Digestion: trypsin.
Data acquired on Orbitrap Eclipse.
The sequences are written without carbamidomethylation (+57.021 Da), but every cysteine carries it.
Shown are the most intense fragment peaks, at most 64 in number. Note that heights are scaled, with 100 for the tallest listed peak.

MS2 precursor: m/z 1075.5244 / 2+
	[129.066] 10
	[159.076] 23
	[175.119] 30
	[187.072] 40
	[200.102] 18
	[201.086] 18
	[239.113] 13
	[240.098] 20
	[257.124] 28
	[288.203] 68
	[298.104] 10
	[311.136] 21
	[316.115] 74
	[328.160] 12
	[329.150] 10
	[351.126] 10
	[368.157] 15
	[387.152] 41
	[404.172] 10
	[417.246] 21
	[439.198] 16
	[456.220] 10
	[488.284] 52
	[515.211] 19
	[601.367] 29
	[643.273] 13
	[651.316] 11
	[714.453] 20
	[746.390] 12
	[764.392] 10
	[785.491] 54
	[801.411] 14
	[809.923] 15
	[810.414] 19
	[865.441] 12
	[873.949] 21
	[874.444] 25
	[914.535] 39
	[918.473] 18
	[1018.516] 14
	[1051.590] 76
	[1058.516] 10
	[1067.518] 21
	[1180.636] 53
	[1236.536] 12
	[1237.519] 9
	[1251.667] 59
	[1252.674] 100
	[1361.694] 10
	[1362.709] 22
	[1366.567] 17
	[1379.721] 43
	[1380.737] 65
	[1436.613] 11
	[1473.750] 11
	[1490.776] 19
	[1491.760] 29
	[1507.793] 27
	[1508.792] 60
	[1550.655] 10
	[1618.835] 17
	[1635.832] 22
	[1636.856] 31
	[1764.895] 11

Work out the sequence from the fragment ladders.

The 2+ precursor ion, m/z 1075.5244, has neutral mass 2149.034 Da.

Beginning at water plus a proton (19.018), read the y ions from the C-terminus:
y1 175.119: +156.101 = R
y2 288.203: +113.084 = L/I
y3 417.246: +129.043 = E
y4 488.284: +71.038 = A
y5 601.367: +113.083 = L/I
y6 714.453: +113.086 = L/I
y7 785.491: +71.038 = A
y8 914.535: +129.044 = E
y9 1051.590: +137.055 = H
y10 1180.636: +129.046 = E
y11 1251.667: +71.031 = A
y12 1379.721: +128.054 = Q
y13 1507.793: +128.072 = Q
y14 1635.832: +128.039 = Q
Subtracting the last y ion from MH+: 514.21 = a stretch that the mass alone does not identify

b series, N-terminal residue first, counted from a proton (1.007):
b ion 187.072: +186.065 = maybe W, or A + D, or E + G; order not shown
b ion 316.115: +129.043 = E
b ion 387.152: +71.037 = A
b ion 515.211: +128.059 = Q
b ion 643.273: +128.062 = Q
b ion 1236.536: +593.263 = a stretch that the mass alone does not identify
b ion 1436.613: +200.077 = maybe A + E; order not shown

These singly charged ions give only part of the sequence: [186.065 Da]EAQQQQAEHEALLAELR. L = Leu or Ile.

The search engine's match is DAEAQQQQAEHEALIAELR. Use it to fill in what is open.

186.065: DA, 186.064 by calculation
Total: 2149.040 Da calculated, 2149.034 Da from the precursor.

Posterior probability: 0.99
Peak identities: a_2 = 159.076; y_1 = 175.119; b_2 = 187.072; int AQ = 200.102; int AE = 201.086; int QQ = 257.124; y_2 = 288.203; b_3-H2O = 298.104; b_3 = 316.115; int AQQ = 328.160; b_4 = 387.152; y_3 = 417.246; int AQQQ = 456.220; y_4 = 488.284; b_5 = 515.211; y_5 = 601.367; b_6 = 643.273; y_6 = 714.453; y_7 = 785.491; y_14-NH3^2+ = 809.923; y_15-NH3^2+ = 873.949; y_15-NH3^2+ M+1 = 874.444; y_8 = 914.535; y_9 = 1051.590; y_10 = 1180.636; b_11 = 1236.536; y_11 = 1251.667; y_12-NH3 = 1362.709; y_12 = 1379.721; b_13 = 1436.613; y_13-NH3 = 1490.776; y_13 = 1507.793; y_14-NH3 = 1618.835; y_14 = 1635.832